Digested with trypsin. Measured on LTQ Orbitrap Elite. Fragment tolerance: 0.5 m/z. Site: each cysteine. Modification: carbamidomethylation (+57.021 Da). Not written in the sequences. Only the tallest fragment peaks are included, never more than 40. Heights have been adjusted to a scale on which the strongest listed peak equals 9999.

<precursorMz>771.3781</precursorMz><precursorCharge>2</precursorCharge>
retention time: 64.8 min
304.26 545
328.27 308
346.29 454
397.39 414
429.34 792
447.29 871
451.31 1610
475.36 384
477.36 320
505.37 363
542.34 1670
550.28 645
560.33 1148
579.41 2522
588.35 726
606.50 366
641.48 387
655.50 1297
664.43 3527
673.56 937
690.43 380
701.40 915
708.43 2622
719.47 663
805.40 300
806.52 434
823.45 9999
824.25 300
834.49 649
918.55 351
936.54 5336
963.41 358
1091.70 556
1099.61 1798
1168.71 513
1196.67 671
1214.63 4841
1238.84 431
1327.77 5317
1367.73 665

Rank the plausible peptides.
  TIIS[Formyl]YIDEQFER (good)

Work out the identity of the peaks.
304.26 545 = y_2
328.27 308 = b_3
346.29 454 = ?
397.39 414 = ?
429.34 792 = ?
447.29 871 = ?
451.31 1610 = y_3
475.36 384 = ?
477.36 320 = ?
505.37 363 = ?
542.34 1670 = ?
550.28 645 = y_8²⁺
560.33 1148 = ?
579.41 2522 = y_4
588.35 726 = b_5-H2O
606.50 366 = b_5
641.48 387 = ?
655.50 1297 = y_10-H2O²⁺
664.43 3527 = y_10²⁺
673.56 937 = ?
690.43 380 = y_5-H2O
701.40 915 = b_6-H2O
708.43 2622 = y_5
719.47 663 = b_6
805.40 300 = y_6-H2O
806.52 434 = ?
823.45 9999 = y_6
824.25 300 = y_6 iso1
834.49 649 = b_7
918.55 351 = y_7-H2O
936.54 5336 = y_7
963.41 358 = b_8
1091.70 556 = b_9
1099.61 1798 = y_8
1168.71 513 = ?
1196.67 671 = y_9-H2O
1214.63 4841 = y_9
1238.84 431 = b_10
1327.77 5317 = y_10
1367.73 665 = b_11

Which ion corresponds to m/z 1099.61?
At m/z 1099.61 the ion is y_8, which denotes the last 8 residues (YIDEQFER), charge 1+.

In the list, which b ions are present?
b3, b5, b6, b7, b8, b9, b10 and b11.

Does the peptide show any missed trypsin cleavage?
Zero missed sites.